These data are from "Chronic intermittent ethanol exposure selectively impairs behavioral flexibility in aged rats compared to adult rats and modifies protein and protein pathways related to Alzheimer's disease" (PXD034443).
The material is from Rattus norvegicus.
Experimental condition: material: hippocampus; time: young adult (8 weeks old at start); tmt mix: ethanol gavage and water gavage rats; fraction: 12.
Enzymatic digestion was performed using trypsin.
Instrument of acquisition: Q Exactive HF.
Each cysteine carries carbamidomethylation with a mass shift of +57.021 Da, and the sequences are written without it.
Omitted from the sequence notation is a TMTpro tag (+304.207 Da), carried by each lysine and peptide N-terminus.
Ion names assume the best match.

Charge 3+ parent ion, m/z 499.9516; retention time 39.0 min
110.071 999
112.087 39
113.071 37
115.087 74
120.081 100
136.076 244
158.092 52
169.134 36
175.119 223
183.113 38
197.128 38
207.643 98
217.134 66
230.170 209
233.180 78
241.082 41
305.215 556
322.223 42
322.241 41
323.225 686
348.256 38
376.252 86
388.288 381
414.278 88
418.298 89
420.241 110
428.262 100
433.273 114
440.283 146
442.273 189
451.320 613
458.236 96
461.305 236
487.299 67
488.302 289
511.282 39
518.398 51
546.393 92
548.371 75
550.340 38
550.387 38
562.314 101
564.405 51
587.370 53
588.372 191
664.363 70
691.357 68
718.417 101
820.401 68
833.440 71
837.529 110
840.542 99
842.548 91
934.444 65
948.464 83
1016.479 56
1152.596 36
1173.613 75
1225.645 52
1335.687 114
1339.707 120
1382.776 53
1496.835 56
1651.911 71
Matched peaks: 451.320 = y1; 305.215 = cleaved tag; 433.273 = b1; 562.314 = b2; 546.393 = y2-H2O; 820.401 = b4; 691.357 = b3; 934.444 = b5; 564.405 = y2
Proposed sequence: QEEENIK [probable]
Mods: only the fixed ones
Mass error: -0.1 ppm
Explained intensity: 20%
Bonds covered: 6 of 6
Neutral mass: 1496.833 Da
Order not fixed by the main ion series: none